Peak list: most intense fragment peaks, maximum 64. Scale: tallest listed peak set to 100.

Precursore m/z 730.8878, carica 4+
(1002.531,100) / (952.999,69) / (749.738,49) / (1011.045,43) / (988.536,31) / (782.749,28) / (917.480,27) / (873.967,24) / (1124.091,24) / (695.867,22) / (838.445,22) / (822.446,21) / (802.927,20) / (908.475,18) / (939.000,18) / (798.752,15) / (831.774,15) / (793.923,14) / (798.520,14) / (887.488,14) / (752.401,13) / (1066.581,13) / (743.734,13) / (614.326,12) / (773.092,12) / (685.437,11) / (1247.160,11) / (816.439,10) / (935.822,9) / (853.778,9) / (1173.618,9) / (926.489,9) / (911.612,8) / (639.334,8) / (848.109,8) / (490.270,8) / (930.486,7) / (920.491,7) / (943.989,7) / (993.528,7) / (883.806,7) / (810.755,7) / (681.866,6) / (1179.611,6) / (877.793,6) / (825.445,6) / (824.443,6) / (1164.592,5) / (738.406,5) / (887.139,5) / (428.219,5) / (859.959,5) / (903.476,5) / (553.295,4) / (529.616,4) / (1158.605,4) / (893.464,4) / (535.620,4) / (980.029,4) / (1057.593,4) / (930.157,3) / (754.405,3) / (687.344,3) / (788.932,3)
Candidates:
1) ERETLRNTLNYLTAASAVKDVFPSQP [almost certain, 99%]
Modifications: none
Formula: C128H206N36O42
Monoisotopic mass: 2919.5090 Da
Intensity explained: 60%
Cleavages seen: 13 of 25
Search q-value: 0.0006
Protein match: ATP-dependent protease La (LON) domain protein (LCP1, Q9FXH3)
Taxon: Arabidopsis thaliana
Peak labels: 428.219 = y4; 490.270 = int(KDVF); 535.620 = b13(3+); 614.326 = b10(2+); 687.344 = b11-NH3(2+); 695.867 = b11(2+); 749.738 = b20(3+); 752.401 = b12(2+); 782.749 = b21(3+); 793.923 = b13-H2O(2+); 802.927 = b13(2+); 831.774 = b22(3+); 838.445 = b14(2+); 873.967 = b15(2+); 908.475 = b16-H2O(2+); 917.480 = y8; 935.822 = b25(3+); 943.989 = b17-H2O(2+); 952.999 = b17(2+); 993.528 = b18-H2O(2+); 1002.531 = b18(2+); 1066.581 = b19(2+); 1124.091 = b20(2+); 1173.618 = b21(2+); 1247.160 = b22(2+)

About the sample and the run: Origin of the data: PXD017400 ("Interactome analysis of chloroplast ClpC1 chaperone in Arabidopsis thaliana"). Sample origin: Arabidopsis thaliana. Recorded for this sample: material: rosette leaf, StrepTactin affinity eluate. Proteolytic enzyme: trypsin. The peptides were measured on Q Exactive.